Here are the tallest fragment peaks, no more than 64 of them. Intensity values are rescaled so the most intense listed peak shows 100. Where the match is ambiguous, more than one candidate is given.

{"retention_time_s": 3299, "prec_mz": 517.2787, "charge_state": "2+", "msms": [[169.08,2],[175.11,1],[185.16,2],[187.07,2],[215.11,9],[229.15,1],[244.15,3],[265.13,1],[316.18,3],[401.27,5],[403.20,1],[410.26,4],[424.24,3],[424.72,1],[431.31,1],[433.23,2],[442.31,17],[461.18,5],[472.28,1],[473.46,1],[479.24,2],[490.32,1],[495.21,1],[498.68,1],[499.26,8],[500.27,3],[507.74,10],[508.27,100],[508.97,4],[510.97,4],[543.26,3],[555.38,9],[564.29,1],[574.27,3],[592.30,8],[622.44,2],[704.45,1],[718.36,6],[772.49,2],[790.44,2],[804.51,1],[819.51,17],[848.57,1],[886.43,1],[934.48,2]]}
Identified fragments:
244.15	y2 +PK
442.31	y4 +PT
555.38	y5 +I
718.36	y6 +Y
819.51	y7 +T
410.26	y7 2+
215.11	b2 +VD
316.18	b3 +T
479.24	b4 +Y
592.30	b5 +I
790.44	b7 +PT
424.24	y4-H2O
401.27	y7-H2O 2+
461.18	b4-H2O
574.27	b5-H2O
508.27	prec-H2O 2+
Putative peptide: VDTYIPTPK
Certainty: firm
Modified residues: none
Formula: C48H76N10O15
Calculated monoisotopic mass: 1032.5492 Da
Explained intensity: 76%
Species: Prymnesium parvum
Observed mass: 1032.543 Da
Residues whose order the peaks leave open: V1-D2, P6-T7, P8-K9

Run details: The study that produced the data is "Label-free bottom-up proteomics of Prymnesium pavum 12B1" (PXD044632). The specimen is from Prymnesium parvum. Bottom-up label-free proteomics of the haptophyte alga Prymnesium parvum strain 12B1, aimed at finding tryptic peptides that confirm expression of the putative giant PKZILLA polyketide synthase proteins. One cell pellet was digested and injected three times as technical replicates. Conditions of this sample: strain: 12B1; material: lyophilized cell pellet; extract: tryptic peptides (urea/SDS lysate). Peptides were generated by digestion with trypsin. Tandem mass spectra were obtained on Orbitrap Fusion by means of CID fragmentation. Fragment masses are of low resolution, good to about 0.5 m/z.